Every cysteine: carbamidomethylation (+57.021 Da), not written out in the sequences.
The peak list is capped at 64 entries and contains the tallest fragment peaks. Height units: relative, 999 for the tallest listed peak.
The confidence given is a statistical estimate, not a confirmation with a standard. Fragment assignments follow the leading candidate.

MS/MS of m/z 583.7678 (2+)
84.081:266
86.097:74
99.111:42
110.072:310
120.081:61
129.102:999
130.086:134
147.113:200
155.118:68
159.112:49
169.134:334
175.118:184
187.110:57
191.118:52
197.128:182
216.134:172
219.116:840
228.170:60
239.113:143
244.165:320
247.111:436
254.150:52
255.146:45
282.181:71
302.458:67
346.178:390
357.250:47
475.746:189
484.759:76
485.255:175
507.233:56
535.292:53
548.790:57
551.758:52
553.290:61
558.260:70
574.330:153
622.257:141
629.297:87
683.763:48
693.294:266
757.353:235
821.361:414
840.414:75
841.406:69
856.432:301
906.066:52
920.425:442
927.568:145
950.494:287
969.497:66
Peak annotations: y(1) at 175.118; y(4) at 507.233; y(5) at 622.257; y(6) at 693.294; y(7) at 821.361; y(8) at 920.425; b(2) at 247.111; b(3) at 346.178; y(5)-CH4SO at 558.260; y(6)-CH4SO at 629.297; y(7)-CH4SO at 757.353; b(3)-CH4SO at 282.181; a(2) at 219.116
Best candidate: M[Oxidation]VVQADGQM[Oxidation]R
Posterior probability: 99%
PTMs: oxidation on M1 and oxidation on M9
Chemical formula: C45H79N15O17S2
Theoretical neutral mass: 1165.5220 Da
Precursor error: -0.8 ppm
Explained intensity: 39%
Bond coverage: 6 of 9
Measured neutral mass: 1165.521 Da

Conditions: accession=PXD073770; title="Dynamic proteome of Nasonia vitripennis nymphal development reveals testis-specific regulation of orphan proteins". Organism(s): Nasonia vitripennis. Protease for the digest: trypsin. Recorded on Q Exactive HF.